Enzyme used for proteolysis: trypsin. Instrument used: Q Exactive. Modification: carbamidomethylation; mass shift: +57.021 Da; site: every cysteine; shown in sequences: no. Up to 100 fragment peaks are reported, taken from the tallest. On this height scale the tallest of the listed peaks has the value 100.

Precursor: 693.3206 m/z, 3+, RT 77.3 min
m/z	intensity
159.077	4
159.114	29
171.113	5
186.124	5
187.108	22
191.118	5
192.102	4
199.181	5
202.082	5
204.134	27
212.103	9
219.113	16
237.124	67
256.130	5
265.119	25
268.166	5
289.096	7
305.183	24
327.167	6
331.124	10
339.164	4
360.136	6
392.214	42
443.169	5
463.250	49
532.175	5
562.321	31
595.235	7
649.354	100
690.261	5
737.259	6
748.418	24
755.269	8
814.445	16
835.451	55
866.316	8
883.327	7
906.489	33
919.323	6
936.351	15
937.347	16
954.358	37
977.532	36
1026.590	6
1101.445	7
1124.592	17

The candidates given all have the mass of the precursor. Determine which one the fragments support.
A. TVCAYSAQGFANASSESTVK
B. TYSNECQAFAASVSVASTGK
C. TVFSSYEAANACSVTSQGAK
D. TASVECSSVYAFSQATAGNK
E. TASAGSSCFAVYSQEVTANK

Answer: B
Per candidate, the matched b and y ions number 0 for A, 17 for B, 0 for C, 0 for D and 0 for E.

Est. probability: 99%
Peaks accounted for:
159.077: int. AS
171.113: int. VA
186.124: y2-H2O
187.108: y2-NH3
191.118: int. AF-CO
202.082: int. SN
204.134: y2
219.113: int. AF
237.124: a2
265.119: b2
289.096: int. CQ
305.183: y3
331.124: int. SNE
360.136: int. CQA
392.214: y4
463.250: y5
562.321: y6
595.235: b5
649.354: y7
737.259: b6-H2O
748.418: y8
755.269: b6
835.451: y9
883.327: b7
906.489: y10
936.351: b8-H2O
937.347: b8-NH3
954.358: b8
977.532: y11
1101.445: b9
1124.592: y12